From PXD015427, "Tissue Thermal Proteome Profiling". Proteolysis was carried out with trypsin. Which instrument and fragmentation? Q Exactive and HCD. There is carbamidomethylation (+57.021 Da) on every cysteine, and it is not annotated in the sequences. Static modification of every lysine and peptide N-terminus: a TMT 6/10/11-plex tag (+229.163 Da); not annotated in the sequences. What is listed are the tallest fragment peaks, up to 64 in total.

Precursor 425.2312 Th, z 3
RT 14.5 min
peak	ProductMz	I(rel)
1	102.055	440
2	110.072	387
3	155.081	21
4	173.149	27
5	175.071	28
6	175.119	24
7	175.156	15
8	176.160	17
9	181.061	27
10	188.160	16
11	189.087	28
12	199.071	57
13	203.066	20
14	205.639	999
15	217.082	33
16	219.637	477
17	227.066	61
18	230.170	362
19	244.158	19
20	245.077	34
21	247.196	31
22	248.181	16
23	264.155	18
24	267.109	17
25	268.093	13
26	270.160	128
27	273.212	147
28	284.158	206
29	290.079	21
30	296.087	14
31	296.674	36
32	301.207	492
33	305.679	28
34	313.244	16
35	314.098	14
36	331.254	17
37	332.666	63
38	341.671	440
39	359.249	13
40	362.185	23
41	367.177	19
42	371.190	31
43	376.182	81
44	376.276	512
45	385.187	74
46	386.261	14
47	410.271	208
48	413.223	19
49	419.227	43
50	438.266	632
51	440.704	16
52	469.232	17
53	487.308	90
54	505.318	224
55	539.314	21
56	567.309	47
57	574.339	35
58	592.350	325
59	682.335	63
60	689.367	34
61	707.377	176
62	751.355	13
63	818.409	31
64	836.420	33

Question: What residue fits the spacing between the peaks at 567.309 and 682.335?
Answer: The gap amounts to 115.026; the matching residue is aspartate (D) at residue mass 115.027.

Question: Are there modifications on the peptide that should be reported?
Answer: Modifications to report: none.

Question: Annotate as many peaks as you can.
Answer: [(376.276, "y1 +K"), (505.318, "y2 +E"), (592.350, "y3 +S"), (707.377, "y4 +D"), (836.420, "y5 +E"), (301.207, "b1 +A"), (438.266, "b2 +H"), (219.637, "b2++"), (567.309, "b3 +E"), (284.158, "b3++"), (682.335, "b4 +D"), (341.671, "b4++"), (385.187, "b5++ +S"), (359.249, "y1-NH3"), (487.308, "y2-H2O"), (244.158, "y2-H2O++"), (574.339, "y3-H2O"), (689.367, "y4-H2O"), (818.409, "y5-H2O"), (332.666, "b4-H2O++"), (751.355, "b5-H2O"), (376.182, "b5-H2O++"), (440.704, "b6-H2O++"), (273.212, "a1"), (410.271, "a2"), (539.314, "a3"), (419.227, "parent-H2O+++"), (175.071, "internal-DS-CO"), (189.087, "internal-SE-CO"), (199.071, "internal-SE-H2O"), (203.066, "internal-DS"), (217.082, "internal-SE"), (227.066, "internal-ED-H2O"), (245.077, "internal-ED"), (267.109, "internal-HE"), (102.055, "immonium E"), (110.072, "immonium H"), (230.170, "intact tag")]

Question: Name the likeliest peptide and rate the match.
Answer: AHEDSEK, 0.99